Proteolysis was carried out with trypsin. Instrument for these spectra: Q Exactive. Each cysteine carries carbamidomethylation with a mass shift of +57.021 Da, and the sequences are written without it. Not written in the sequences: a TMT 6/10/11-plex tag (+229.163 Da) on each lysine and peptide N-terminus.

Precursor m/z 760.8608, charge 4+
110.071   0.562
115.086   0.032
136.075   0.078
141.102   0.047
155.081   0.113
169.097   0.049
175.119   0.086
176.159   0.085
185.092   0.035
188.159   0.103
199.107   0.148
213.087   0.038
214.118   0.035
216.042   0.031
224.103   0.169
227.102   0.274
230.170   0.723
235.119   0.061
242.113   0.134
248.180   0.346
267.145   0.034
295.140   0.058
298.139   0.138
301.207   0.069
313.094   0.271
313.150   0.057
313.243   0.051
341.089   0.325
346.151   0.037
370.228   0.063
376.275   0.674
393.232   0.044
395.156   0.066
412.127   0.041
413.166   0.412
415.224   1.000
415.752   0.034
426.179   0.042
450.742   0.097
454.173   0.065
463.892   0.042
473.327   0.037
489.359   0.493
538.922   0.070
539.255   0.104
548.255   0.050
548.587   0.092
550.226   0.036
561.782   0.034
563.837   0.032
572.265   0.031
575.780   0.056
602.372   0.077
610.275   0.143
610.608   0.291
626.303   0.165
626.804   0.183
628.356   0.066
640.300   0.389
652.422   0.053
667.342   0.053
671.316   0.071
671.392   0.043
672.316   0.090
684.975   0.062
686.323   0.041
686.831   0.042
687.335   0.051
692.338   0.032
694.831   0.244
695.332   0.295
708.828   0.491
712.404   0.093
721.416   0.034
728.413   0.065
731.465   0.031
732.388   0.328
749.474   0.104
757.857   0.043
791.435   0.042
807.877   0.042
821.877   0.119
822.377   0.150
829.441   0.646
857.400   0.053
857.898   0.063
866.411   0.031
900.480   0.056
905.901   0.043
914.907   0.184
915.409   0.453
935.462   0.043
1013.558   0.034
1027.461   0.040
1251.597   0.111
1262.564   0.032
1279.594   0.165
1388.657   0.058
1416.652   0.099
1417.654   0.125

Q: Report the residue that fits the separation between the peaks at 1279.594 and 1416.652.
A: The step is 137.058; histidine (H) has residue mass 137.059 and matches it.

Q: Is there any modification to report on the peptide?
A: Yes, it bears phosphorylation on Y20.

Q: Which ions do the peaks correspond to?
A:
m/z 376.275: y1 +K
m/z 489.359: y2 +L
m/z 732.388: y3 +Y[Phospho]
m/z 829.441: y4 +P
m/z 415.224: y4(2+)
m/z 900.480: y5 +A
m/z 450.742: y5(2+)
m/z 393.232: b1 +Y
m/z 935.462: b5
m/z 575.780: b7(2+) +SQ
m/z 1279.594: b8 +E
m/z 640.300: b8(2+)
m/z 1416.652: b9 +H
m/z 708.828: b9(2+)
m/z 821.877: b11(2+) +PE
m/z 548.255: b11(3+)
m/z 857.400: b12(2+) +A
m/z 914.907: b13(2+) +D
m/z 610.275: b13(3+)
m/z 692.338: b3-17
m/z 1262.564: b8-17
m/z 905.901: b13-18(2+)
m/z 1251.597: a8
m/z 1388.657: a9
m/z 141.102: int(AP-28)
m/z 155.081: int(PG)
m/z 169.097: int(AP)
m/z 185.092: int(DP-28)
m/z 199.107: int(PE-28)
m/z 213.087: int(DP)
m/z 224.103: int(PGS-18)
m/z 227.102: int(PE)
m/z 235.119: int(HP)
m/z 242.113: int(PGS)
m/z 298.139: int(PEA)
m/z 313.094: int(PY[Phospho]-28)
m/z 313.150: int(PGSA)
m/z 341.089: int(PY[Phospho])
m/z 412.127: int(APY[Phospho])
m/z 413.166: int(PEAD)
m/z 454.173: int(PY[Phospho]L)
m/z 110.071: imm(H)
m/z 136.075: imm(Y)
m/z 216.042: imm(Y(ph))
m/z 230.170: intact tag
m/z 548.587: b11(3+)+i
m/z 610.608: b13(3+)+i
m/z 822.377: b11(2+)+i
m/z 857.898: b12(2+)+i
m/z 1417.654: b9+i

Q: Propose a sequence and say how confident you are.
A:
- YCRPESQEHPEADPGSAAPY[Phospho]LK	firm, 99%